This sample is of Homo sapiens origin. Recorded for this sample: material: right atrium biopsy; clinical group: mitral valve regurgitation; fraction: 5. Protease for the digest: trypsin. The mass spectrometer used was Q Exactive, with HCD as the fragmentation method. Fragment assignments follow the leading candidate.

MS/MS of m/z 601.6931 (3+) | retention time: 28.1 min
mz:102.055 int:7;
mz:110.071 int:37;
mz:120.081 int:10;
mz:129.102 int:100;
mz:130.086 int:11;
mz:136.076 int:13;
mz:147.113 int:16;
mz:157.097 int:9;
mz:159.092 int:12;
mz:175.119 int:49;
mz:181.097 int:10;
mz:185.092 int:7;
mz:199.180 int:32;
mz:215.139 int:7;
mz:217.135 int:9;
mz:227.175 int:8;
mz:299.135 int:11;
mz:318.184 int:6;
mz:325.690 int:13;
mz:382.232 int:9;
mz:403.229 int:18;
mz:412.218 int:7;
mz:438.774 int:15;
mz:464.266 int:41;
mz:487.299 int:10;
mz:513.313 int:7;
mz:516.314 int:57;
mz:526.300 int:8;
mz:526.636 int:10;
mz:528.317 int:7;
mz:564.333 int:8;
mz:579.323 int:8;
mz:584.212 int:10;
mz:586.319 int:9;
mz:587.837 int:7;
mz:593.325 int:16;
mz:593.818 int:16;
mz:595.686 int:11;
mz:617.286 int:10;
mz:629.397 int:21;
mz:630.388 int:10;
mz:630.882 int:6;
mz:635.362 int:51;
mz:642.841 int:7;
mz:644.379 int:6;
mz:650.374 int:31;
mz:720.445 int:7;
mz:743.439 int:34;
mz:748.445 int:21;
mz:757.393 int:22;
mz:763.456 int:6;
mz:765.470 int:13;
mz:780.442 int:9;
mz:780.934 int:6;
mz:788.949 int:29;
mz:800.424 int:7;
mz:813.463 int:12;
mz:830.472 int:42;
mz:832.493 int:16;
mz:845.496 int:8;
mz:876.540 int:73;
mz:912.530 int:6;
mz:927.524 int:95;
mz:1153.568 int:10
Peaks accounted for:
mz,ion
927.52,y8
876.54,b7
516.31,y4
635.36,b5
175.12,y1
830.47,y7
464.27,y8 2+
110.07,imm. H
743.44,y6
199.18,a2
788.95,y13 2+
629.40,y5
748.45,b6
403.23,y3
438.77,b7 2+
299.14,internal PSN
595.69,precursor-H2O 3+
487.30,b8 2+
526.64,y13 3+ isotope
157.10,internal PS-CO
780.44,y13-NH3 2+
227.18,b2
845.50,y14 2+
526.30,y13 3+
579.32,b10-NH3 2+
528.32,y9 2+
587.84,b10 2+
513.31,internal RDIK
185.09,internal PS
412.22,internal PSNI
318.18,b5 2+
644.38,b11 2+
Candidate: IIHRDIKPSNILLDR
Probability: 0.99
Formula: C80H139N25O22 | Monoisotopic mass: 1802.0527 Da | Error: +2.7 ppm | Share of listed intensity explained: 63% | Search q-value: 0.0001 | Protein: Dual specificity mitogen-activated protein kinase kinase 4 (MAP2K4, P45985) | Position in protein: 225-239 | Observed mass: 1802.057 Da